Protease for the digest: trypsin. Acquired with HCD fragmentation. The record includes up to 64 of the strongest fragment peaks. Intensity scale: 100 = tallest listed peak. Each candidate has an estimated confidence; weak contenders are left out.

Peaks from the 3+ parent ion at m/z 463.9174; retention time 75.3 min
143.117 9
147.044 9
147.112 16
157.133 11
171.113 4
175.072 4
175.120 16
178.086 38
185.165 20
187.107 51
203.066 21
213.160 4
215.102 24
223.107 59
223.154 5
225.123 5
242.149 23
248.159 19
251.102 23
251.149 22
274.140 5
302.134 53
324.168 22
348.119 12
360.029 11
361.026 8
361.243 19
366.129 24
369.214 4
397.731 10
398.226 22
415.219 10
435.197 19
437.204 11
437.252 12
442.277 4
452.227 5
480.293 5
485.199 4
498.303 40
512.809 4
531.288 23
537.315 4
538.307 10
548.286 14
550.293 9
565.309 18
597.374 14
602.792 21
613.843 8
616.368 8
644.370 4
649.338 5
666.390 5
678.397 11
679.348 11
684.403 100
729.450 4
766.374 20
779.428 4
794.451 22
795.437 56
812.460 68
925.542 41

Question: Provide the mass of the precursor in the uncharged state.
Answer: The value is 1388.730 Da, the product of (m/z − 1.00728) and 3.

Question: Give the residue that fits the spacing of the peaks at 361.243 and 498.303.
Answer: A residue mass of 137.059, that of histidine (H), matches the observed gap of 137.060.

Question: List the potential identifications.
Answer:
#1 YSDVIQSVHLTK 99%

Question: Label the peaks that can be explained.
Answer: y(6) 684.403, y(7) 812.460, a(2) 223.107, y(7)-NH3 795.437, SDV internal 302.134, SV internal 187.107, y(8) 925.542, y(4) 498.303, b(3) 366.129, DV internal 215.102, b(2) 251.102, IQ internal 242.149, y(7)-H2O 794.451, SVH internal 324.168, HL internal 251.149, y(7)-NH3++ 398.226, SD internal 203.066, VI-CO internal 185.165, y(2) 248.159, y(3) 361.243, y(1) 147.112, y(5) 597.374, b(3)-H2O 348.119, SVHL internal 437.252, y(7)-H2O++ 397.731, SDVI internal 415.219, y(11)++ 613.843, QSVH internal 452.227, y(6)-H2O 666.390, HL-CO internal 223.154, y(4)-H2O 480.293, VI internal 213.160, SD-CO internal 175.072, y(9)++ 512.809

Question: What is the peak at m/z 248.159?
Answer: The annotation at m/z 248.159 is y(2), which stands for the last 2 residues (TK), charge 1+.

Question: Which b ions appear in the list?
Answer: b2 and b3.

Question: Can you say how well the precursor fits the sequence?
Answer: m/z calculated: 463.9173. Resulting error: +0.3 ppm.

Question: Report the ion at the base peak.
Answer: The peak at m/z 684.403 is the ion y(6), which here means the last 6 residues (SVHLTK), charge 1+.